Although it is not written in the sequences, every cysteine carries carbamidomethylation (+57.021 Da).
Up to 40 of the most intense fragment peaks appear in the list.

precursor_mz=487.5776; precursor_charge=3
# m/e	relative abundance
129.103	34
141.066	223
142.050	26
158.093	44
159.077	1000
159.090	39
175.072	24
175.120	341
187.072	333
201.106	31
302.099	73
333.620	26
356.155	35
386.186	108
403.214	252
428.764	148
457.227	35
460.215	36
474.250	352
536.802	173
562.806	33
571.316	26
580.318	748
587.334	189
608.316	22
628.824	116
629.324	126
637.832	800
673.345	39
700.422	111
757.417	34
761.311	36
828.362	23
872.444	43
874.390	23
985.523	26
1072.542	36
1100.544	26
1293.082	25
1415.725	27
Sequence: DADSSERIIAPMR (confidence 99%)
Modified residues: none | Theoretical neutral mass: 1459.7089 Da | Mass error: +1.4 ppm | Explained intensity: 88% | Protein: Abasic site processing protein HMCES (HMCES, Q96FZ2) | Position in protein: 62-74 | Protein's organism: Homo sapiens
Annotation: y1-NH3 at 158.09, a2 at 159.08, int(SS) at 175.07, y1 at 175.12, b2 at 187.07, b3 at 302.10, y3-NH3 at 386.19, y3 at 403.21, y7^2 at 428.76, y4-NH3 at 457.23, int(SSER) at 460.22, y4 at 474.25, y9^2 at 536.80, y10-H2O^2 at 571.32, y10^2 at 580.32, y5 at 587.33, y11-H2O^2 at 628.82, y11-NH3^2 at 629.32, y11^2 at 637.83, y12^2 at 673.35, y6 at 700.42, b7 at 761.31, b8 at 874.39

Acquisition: Sample organism: Homo sapiens. Cleaved with trypsin. Fragmentation | HCD.